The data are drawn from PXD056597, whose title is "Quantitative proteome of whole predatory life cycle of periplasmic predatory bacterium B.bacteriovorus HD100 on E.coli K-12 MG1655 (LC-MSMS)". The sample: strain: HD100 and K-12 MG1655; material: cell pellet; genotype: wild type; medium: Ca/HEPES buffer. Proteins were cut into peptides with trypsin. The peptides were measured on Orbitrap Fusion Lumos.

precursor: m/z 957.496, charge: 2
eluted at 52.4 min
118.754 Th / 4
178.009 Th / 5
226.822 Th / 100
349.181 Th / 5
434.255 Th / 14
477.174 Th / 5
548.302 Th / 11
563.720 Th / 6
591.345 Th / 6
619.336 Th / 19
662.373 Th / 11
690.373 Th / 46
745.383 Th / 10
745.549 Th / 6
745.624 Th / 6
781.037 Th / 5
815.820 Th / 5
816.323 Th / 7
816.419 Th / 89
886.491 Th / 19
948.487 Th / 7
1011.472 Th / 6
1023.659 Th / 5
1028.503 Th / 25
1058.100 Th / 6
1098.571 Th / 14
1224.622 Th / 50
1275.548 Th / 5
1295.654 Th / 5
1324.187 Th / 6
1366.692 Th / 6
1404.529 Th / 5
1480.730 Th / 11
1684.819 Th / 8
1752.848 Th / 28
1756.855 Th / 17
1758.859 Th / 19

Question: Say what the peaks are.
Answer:
816.419 y8
1224.622 y12
690.373 b4
1028.503 y10
886.491 b6
619.336 b3
434.255 b1
1098.571 b8
548.302 b2
662.373 a4
1480.730 y15
745.383 y7
948.487 parent-H2O^2
591.345 a3
1011.472 y10-NH3
1366.692 y14
1295.654 y13
349.181 y3

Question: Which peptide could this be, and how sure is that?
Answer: [+304.2071]-ENAAPVPDAPLGESSR
P(correct): 0.99

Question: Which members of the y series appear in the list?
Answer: y3, y7, y8, y10, y12, y13, y14 and y15.

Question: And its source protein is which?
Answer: Uncharacterized protein (Bd0882, Q6MPH2), residues 12 to 27.

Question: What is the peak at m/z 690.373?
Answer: m/z 690.373 is labelled b4, which refers to the first 4 residues (ENAA), charge 1+.

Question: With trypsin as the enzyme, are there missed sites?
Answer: The peptide contains none.